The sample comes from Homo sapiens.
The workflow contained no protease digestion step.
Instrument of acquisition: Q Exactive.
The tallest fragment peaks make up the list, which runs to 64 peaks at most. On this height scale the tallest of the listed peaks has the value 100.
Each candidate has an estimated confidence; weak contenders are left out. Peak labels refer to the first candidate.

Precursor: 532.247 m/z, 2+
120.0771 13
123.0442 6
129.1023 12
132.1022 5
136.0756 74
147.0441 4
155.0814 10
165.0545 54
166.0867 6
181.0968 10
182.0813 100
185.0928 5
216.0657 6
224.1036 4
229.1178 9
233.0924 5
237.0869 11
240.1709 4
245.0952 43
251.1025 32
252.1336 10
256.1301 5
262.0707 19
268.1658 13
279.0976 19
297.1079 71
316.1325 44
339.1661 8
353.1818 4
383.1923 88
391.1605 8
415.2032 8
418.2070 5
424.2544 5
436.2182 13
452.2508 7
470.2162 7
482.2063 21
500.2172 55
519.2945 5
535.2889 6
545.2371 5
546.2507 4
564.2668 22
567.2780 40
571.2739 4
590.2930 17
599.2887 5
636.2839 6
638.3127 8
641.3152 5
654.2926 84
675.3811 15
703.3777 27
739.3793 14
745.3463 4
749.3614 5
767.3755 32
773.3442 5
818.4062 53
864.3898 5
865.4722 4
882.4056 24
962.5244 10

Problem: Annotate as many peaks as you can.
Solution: 136.0756: immonium Y; 155.0814: internal PG; 181.0968: b2-64; 182.0813: y1; 185.0928: internal PS; 229.1178: internal LD; 245.0952: b2; 252.1336: b3-64; 256.1301: internal APS; 268.1658: internal PGL; 279.0976: y2-18; 297.1079: y2; 316.1325: b3; 339.1661: internal PSPG; 353.1818: internal PAPS; 383.1923: internal PGLD; 436.2182: b5-64; 452.2508: internal PSPGL; 482.2063: b5-18; 500.2172: b5; 546.2507: y5-18; 564.2668: y5; 567.2780: internal PSPGLD; 590.2930: b7-64; 636.2839: b7-18; 654.2926: b7; 703.3777: b8-64; 739.3793: a8; 749.3614: b8-18; 767.3755: b8; 818.4062: b9-64; 864.3898: b9-18; 882.4056: b9

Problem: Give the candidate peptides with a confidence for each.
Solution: M[+15.9949]PAPSPGLDY
Reliability: 95%

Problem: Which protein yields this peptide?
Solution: Apoptosis-stimulating of p53 protein 2 (TP53BP2, Q13625), residues 823 to 832.

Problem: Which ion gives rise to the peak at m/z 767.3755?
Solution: m/z 767.3755, ion b8, the first 8 residues (MPAPSPGL), charge 1+.

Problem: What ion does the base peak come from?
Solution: m/z 182.0813 is identified as y1, representing the last residue (Y), charge 1+.